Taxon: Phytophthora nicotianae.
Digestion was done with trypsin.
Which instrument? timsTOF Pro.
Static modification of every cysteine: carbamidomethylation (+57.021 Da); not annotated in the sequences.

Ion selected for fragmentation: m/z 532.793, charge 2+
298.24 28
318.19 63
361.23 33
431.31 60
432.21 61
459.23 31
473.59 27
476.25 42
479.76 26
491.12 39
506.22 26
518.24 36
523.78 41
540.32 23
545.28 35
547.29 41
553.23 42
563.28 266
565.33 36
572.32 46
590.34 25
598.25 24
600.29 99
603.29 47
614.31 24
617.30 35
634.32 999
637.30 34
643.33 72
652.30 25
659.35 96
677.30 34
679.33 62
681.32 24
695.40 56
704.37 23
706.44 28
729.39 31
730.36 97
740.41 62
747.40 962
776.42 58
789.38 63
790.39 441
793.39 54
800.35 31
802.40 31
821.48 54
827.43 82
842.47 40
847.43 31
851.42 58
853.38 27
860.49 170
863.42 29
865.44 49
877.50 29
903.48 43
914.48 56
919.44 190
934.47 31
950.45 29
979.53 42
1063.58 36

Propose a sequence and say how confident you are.
GFILASSNQK - 99%

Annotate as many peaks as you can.
476.25	y4
563.28	y5
634.32	y6
747.40	y7
860.49	y8
617.30	y6-NH3
729.39	y7-H2O
842.47	y8-H2O

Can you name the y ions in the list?
y4, y5, y6, y7 and y8.